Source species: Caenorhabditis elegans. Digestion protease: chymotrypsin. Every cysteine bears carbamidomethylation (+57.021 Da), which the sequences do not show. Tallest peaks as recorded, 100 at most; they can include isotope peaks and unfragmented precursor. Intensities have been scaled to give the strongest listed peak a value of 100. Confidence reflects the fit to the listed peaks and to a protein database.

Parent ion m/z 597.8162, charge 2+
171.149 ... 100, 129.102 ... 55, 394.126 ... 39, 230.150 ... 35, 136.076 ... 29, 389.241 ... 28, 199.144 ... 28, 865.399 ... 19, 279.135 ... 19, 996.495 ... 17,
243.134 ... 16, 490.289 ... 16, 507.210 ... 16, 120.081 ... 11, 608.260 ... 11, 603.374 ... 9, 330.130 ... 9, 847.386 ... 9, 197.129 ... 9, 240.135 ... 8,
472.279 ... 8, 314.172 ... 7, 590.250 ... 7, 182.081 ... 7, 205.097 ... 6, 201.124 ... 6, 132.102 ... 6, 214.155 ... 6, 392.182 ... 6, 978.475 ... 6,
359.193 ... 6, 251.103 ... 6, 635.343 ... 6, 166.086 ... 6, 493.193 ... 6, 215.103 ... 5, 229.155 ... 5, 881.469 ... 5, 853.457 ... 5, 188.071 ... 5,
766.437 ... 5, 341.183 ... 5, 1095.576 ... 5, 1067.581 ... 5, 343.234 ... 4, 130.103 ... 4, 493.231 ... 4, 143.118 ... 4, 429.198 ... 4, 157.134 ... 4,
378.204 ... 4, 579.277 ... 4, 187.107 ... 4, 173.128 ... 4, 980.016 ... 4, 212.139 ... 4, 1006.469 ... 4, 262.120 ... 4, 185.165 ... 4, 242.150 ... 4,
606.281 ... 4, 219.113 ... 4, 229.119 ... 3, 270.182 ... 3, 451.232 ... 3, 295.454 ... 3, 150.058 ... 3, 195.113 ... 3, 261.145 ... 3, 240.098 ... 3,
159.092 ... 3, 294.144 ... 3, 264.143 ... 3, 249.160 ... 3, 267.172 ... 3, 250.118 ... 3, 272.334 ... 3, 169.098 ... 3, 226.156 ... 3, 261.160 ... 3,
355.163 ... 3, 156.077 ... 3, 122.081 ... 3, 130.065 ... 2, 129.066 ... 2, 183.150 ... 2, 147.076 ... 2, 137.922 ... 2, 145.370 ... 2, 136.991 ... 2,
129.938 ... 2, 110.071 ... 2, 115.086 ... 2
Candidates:
  VVDDYLTKEL	99%
PTMs: none | Chemical formula: C54H87N11O19 | Precursor error: -0.1 ppm | Bonds covered: 8 of 9 | Source protein: La-related protein 1 (larp-1, D5MCN2)
Explained peaks:
| m/z | ion |
|---|---|
| 171.15 | a2 |
| 394.13 | int. DDY |
| 136.08 | imm Y |
| 389.24 | y3 |
| 199.14 | b2 |
| 996.50 | y8 |
| 243.13 | y2-H2O |
| 490.29 | y4 |
| 507.21 | int. DDYL |
| 603.37 | y5 |
| 330.13 | int. VDD |
| 472.28 | y4-H2O |
| 314.17 | b3 |
| 132.10 | y1 |
| 392.18 | int. DYL |
| 978.48 | y8-H2O |
| 359.19 | int. TKE |
| 493.19 | int. VDDY |
| 881.47 | y7 |
| 766.44 | y6 |
| 341.18 | int. TKE-H2O |
| 343.23 | int. LTK |
| 493.23 | int. DYLT |
| 429.20 | b4 |
| 378.20 | int. YLT |
| 261.15 | y2 |